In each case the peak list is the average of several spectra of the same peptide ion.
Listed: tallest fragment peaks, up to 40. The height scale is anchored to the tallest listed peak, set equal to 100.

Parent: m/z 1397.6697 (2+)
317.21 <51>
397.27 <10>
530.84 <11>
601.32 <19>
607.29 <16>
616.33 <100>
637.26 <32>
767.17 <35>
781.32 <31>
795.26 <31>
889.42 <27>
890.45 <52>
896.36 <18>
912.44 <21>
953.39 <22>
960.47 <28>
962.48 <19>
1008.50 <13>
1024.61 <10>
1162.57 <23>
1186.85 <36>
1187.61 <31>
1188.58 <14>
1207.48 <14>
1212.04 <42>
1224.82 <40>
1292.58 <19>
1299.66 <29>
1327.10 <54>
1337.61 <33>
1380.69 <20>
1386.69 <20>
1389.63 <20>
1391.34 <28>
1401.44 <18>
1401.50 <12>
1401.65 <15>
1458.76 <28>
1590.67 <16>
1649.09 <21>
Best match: IVC(cam)TC(cam)FNGASNIAQAGGLAC(cam)LSPDGLK
Probability: 0.90
Alternative assignments: -
Mods: carbamidomethylation on C3, carbamidomethylation on C5 and carbamidomethylation on C20
Formula: C117H192N34O39S3
Bonds covered: 8 of 26
Order taken from the database: I1-F6, N7-I12, Q14-A15, G16-L18, C20-L21, S22-D24, G25-K27
Peak annotations:
y3 +GLK	317.21
y6 +SPD	616.33
y8 +C(cam)L	889.42
y9 +A	960.47
y12 +GGL	1187.61
y14 +QA	1386.69
b6	781.32
b12	1337.61
b11-NH3	1207.48
b15-NH3	1590.67

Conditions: The sample derives from Zea mays. The fragments were produced by CID.